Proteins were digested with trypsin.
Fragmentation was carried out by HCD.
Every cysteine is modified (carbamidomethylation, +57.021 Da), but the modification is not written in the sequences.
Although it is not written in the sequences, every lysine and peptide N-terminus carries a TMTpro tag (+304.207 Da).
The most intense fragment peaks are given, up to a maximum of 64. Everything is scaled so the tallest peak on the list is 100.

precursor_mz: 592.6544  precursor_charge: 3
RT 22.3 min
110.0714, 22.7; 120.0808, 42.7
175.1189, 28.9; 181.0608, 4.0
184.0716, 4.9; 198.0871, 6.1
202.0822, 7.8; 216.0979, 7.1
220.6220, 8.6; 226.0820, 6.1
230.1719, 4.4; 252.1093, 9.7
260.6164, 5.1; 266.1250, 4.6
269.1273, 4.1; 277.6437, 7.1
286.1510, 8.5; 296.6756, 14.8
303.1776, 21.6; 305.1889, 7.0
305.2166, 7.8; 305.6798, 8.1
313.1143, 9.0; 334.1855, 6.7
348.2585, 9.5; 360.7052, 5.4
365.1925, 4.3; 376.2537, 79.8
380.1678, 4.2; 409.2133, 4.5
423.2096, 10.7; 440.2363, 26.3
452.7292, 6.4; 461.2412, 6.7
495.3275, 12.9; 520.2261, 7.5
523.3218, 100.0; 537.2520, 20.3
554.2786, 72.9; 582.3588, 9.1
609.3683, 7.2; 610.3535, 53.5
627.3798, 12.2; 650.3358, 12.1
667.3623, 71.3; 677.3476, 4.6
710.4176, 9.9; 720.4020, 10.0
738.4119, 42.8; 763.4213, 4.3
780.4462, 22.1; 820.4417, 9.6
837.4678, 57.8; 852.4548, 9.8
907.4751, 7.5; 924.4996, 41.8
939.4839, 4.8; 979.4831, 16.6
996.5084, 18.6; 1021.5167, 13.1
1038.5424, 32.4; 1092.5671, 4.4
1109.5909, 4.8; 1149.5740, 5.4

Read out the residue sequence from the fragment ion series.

The uncharged mass of the precursor at m/z 592.6544 (3+) is 1774.941 Da.

y ions in order from the C-terminus, measured from water plus a proton (19.018):
y1 175.1189: +156.1011 = R
y2 303.1776: +128.0587 = Q
y3 440.2363: +137.0587 = H
y4 554.2786: +114.0423 = N
y5 667.3623: +113.0837 = L/I
y6 780.4462: +113.0839 = L/I
y7 837.4678: +57.0216 = G
y8 924.4996: +87.0318 = S
y9 1038.5424: +114.0428 = N
From the final y ion to the full peptide (MH+): 737.41 = a gap of unknown composition

b ladder (N-terminus first), start = proton (1.007):
b1 376.2537: +375.2464 = A with the terminal +304.21
b2 523.3218: +147.0681 = F
b3 610.3535: +87.0317 = S
b4 738.4119: +128.0584 = Q
b5 852.4548: +114.0429 = N
b6 939.4839: +87.0291 = S
b7 996.5084: +57.0245 = G
b8 1109.5909: +113.0825 = L/I

The matching peptide is AFSQNSGLINHQR; 1774.940 Da is its calculated mass. The mass differences alone cannot distinguish L from I.

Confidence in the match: near certain
Ions assigned: 110.0714 imm H, 120.0808 imm F, 175.1189 y1, 184.0716 internal-NS-H2O, 198.0871 internal-SQ-H2O, 202.0822 internal-NS, 216.0979 internal-SQ, 220.6220 y3++, 252.1093 internal-NH, 266.1250 internal-HQ, 269.1273 y4-NH3++, 277.6437 y4++, 286.1510 y2-NH3, 303.1776 y2, 305.2166 whole tag, 334.1855 y5++, 348.2585 a1, 365.1925 internal-INH, 376.2537 b1, 380.1678 internal-NHQ, 423.2096 y3-NH3, 440.2363 y3, 495.3275 a2, 523.3218 b2, 537.2520 y4-NH3, 554.2786 y4, 582.3588 a3, 610.3535 b3, 650.3358 y5-NH3, 667.3623 y5, 710.4176 a4, 720.4020 b4-H2O, 738.4119 b4, 763.4213 y6-NH3, 780.4462 y6, 820.4417 y7-NH3, 837.4678 y7, 852.4548 b5, 907.4751 y8-NH3, 924.4996 y8, 939.4839 b6, 979.4831 b7-NH3, 996.5084 b7, 1021.5167 y9-NH3, 1038.5424 y9, 1092.5671 b8-NH3, 1109.5909 b8, 1149.5740 y10-NH3